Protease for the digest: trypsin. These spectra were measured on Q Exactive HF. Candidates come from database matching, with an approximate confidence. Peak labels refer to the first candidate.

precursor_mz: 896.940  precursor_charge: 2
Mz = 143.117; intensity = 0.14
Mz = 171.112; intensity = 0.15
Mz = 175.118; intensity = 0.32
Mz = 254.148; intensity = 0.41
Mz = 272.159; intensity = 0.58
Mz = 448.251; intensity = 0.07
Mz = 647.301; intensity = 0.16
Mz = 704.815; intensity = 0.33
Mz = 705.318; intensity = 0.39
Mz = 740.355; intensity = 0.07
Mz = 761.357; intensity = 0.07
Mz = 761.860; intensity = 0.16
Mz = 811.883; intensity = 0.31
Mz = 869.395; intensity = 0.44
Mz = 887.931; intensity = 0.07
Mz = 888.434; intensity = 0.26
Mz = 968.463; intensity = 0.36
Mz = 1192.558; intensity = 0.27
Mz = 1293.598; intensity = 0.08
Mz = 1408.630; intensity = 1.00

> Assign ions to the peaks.
y1 (175.12), y4 (448.25), y6 (740.36), y7 (869.40), y8 (968.46), y10 (1192.56), y11 (1293.60), y11++ (647.30), y12 (1408.63), y12++ (704.82), y13++ (761.36), y14++ (811.88), b2 (171.11), b3 (272.16), b3-H2O (254.15), a2 (143.12), parent-H2O++ (887.93), y12++ M+1 (705.32)

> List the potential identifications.
GITIN(+0.98)TSHVEYETATR (confidence 99%)

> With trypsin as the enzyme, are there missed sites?
Count: 0.